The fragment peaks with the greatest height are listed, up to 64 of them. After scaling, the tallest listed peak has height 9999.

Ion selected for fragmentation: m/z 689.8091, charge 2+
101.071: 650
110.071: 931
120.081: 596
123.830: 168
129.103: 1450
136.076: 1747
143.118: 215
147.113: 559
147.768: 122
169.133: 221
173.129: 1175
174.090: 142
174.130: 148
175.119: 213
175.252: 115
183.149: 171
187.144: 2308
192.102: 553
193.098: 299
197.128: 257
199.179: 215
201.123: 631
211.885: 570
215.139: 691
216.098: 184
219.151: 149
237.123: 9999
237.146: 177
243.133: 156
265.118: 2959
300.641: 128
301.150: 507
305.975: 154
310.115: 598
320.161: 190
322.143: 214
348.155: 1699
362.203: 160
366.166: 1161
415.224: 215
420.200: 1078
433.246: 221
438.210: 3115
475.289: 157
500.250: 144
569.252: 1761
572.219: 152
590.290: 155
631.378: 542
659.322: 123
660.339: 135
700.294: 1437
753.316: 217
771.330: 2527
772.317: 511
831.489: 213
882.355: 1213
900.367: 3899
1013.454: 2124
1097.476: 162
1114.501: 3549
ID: TYTIEAMMHD[-18.0106]GK
Chance of being right: 85%
Other possibilities: something else (confidence 15%)
Modifications: dehydration on D10
Molecular formula: C59H91N15O19S2
Calculated monoisotopic mass: 1377.6057 Da
Intensity explained: 81%
Protein match: Proline--tRNA ligase 2 (proS2, Q18CD7)
Neutral mass: 1377.604 Da
Matched peaks: {"a2": 237.123, "y8": 900.367, "y10": 1114.501, "y4": 438.210, "b2": 265.118, "y7": 771.330, "internal TI-CO": 187.144, "y9": 1013.454, "y5": 569.252, "immonium Y": 136.076, "b3-H2O": 348.155, "y1-H2O": 129.103, "y6": 700.294, "y8-H2O": 882.355, "b3": 366.166, "y4-H2O": 420.200, "immonium H": 110.071, "internal TI": 215.139, "y1": 147.113, "y3": 301.150, "internal TI-H2O": 197.128, "y7-H2O": 753.316, "y10-NH3": 1097.476, "internal IE": 243.133}

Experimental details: Sampled organism(s): Clostridioides difficile 630. Recorded for this sample: strain: 630; material: spores; extract: total spore proteins, urea 8 M. The protease here was trypsin. Instrument used: Q Exactive HF. Fragmentation used: HCD.